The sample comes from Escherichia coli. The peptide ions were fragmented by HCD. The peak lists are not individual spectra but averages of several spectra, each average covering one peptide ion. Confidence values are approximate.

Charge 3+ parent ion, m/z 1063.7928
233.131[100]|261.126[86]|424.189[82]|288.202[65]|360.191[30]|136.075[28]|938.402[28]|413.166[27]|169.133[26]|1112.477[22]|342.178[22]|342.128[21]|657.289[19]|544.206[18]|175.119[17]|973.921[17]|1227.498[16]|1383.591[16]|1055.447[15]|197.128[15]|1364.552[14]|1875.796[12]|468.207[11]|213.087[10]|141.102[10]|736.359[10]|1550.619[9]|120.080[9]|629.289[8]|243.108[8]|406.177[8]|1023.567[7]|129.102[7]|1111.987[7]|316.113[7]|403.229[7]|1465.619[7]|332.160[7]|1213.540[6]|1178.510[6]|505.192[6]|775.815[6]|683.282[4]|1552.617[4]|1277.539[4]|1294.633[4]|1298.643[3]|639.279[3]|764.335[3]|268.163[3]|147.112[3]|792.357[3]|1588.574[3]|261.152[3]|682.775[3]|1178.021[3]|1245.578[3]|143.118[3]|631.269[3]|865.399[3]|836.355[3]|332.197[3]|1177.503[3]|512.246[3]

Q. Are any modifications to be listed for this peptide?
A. Reportable modification: yes; oxidation on M1 and carbamidomethylation on C18.

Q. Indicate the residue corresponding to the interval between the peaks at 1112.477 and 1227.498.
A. The gap comes to 115.021. The residue that fits is aspartate (D), residue mass 115.027.

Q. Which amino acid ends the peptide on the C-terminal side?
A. It is arginine (R).

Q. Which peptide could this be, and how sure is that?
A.
- M[+15.9949]IYPDEAMLYAPVEWHDC[+57.0215]SEGFEDIR: very strong

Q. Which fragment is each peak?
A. Imm-F at 120.080, Imm-Y at 136.075, y1 at 175.119, b2-64 at 197.128, int PD at 213.087, a2 at 233.131, b2 at 261.126, int APV at 268.163, y2 at 288.202, int DEA at 316.113, int YAP at 332.160, int PDE at 342.128, b3-64 at 360.191, y3 at 403.229, b3-18 at 406.177, int PDEA at 413.166, b3 at 424.189, y8-17^2 at 468.207, int YPDE at 505.192, int PVEW at 512.246, int PDEAM at 544.206, int PDEAML at 657.289, y11^2 at 682.775, y11^2+i at 683.282, y6 at 736.359, int PVEWHD at 764.335, y12^2 at 775.815, b7 at 836.355, y7 at 865.399, y15^2 at 938.402, y16^2 at 973.921, y17^2 at 1055.447, y18^2 at 1111.987, y9 at 1112.477, y19^2 at 1177.503, y19^2+i at 1178.021, y19^2+2i at 1178.510, y10 at 1227.498, y21^2 at 1277.539, y11 at 1364.552, y23^2 at 1383.591, y12 at 1550.619, y15 at 1875.796

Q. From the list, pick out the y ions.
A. y1, y2, y3, y6, y7, y9, y10, y11, y12, y15, y16, y17, y18, y19, y21 and y23.

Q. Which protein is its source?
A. 1,4-dihydroxy-2-naphthoyl-CoA synthase (menB, P0ABU0), residues 1 to 26.

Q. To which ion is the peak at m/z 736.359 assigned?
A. Assignment for m/z 736.359: y6, i.e. the last 6 residues (GFEDIR), charge 1+.